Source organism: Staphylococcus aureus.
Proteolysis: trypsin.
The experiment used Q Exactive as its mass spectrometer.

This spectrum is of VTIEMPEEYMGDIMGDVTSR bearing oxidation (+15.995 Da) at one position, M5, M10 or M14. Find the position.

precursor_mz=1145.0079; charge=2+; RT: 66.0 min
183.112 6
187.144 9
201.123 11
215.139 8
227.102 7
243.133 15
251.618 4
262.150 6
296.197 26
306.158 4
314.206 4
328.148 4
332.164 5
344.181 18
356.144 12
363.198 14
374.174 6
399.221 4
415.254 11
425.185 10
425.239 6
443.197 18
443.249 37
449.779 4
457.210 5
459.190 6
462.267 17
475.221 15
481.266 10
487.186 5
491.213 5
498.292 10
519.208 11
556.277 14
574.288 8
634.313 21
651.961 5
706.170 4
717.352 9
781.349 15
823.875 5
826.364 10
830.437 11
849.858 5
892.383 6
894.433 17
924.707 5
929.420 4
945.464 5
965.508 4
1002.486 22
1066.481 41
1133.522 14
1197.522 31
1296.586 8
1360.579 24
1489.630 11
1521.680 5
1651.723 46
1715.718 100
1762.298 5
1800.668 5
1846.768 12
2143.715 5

Answer: M14 (VTIEMPEEYMGDIM[+15.9949]GDVTSR). On the basis of y7 at 781.349, y8 at 894.433 and y10 at 1066.481, the site that fits is M14, not M10. Take y10 at 1066.481, y11 at 1197.522 and y15 at 1715.718: this evidence fits M14 and not M5.

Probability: 0.99
Peaks accounted for: 262.150 [y2]; 363.198 [y3]; 462.267 [y4]; 634.313 [y6]; 781.349 [y7]; 894.433 [y8]; 1066.481 [y10]; 1197.522 [y11]; 1360.579 [y12]; 1489.630 [y13]; 1715.718 [y15]; 1846.768 [y16]; 201.123 [b2]; 314.206 [b3]; 443.249 [b4]; 574.288 [b5]; 929.420 [b8]; 717.352 [y7-CH4SO]; 830.437 [y8-CH4SO]; 945.464 [y9-CH4SO]; 1002.486 [y10-CH4SO]; 1133.522 [y11-CH4SO]; 1296.586 [y12-CH4SO]; 1651.723 [y15-CH4SO]; 849.858 [y15-NH3++]; 183.112 [b2-H2O]; 296.197 [b3-H2O]; 425.239 [b4-H2O]; 556.277 [b5-H2O]; 415.254 [a4]; 187.144 [int. TI-CO]; 215.139 [int. TI]; 227.102 [int. PE]; 243.133 [int. IE]; 344.181 [int. TIE]; 356.144 [int. PEE]; 374.174 [int. IEM]; 475.221 [int. TIEM]; 487.186 [int. EMPE]; 519.208 [int. PEEY]